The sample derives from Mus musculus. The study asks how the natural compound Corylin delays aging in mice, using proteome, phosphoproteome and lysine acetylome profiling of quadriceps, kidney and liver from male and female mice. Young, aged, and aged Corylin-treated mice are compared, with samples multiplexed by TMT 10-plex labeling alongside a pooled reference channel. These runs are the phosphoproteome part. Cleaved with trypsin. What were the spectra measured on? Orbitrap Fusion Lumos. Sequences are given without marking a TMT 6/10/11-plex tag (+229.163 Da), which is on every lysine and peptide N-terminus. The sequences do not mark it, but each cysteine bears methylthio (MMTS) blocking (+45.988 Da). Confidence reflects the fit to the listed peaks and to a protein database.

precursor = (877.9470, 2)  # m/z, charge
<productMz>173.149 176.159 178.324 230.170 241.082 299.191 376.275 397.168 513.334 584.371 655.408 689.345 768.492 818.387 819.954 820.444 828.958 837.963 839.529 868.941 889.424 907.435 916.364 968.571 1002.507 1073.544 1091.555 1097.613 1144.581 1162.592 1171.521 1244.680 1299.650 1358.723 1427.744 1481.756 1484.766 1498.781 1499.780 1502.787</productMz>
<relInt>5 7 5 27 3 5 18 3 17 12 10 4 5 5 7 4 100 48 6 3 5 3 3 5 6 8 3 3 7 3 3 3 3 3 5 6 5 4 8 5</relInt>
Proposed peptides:
  S(+79.97)NFEEALAAHK	almost certain
Modified residues: phosphorylation on S1
Chemical formula: C69[13C]8H122N17[15N]2O25P
Theoretical neutral mass: 1753.8806 Da
Error: -0.7 ppm
Share of listed intensity explained: 66%
Backbone bonds with an ion: 10 of 10
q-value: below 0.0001
Protein: Protein disulfide-isomerase (P4hb, P09103)
Protein's organism: Mus musculus
Order not shown by the fragments: none
Peaks accounted for:
230.17,tag ion
376.28,y1
397.17,b1
513.33,y2
584.37,y3
655.41,y4
689.35,b4-H3PO4
768.49,y5
818.39,b5-H3PO4
828.96,prec-H3PO4++
839.53,y6
868.94,prec-H2O++
889.42,b6-H3PO4
916.36,b5
968.57,y7
1002.51,b7-H3PO4
1073.54,b8-H3PO4
1097.61,y8
1144.58,b9-H3PO4
1171.52,b8
1244.68,y9
1358.72,y10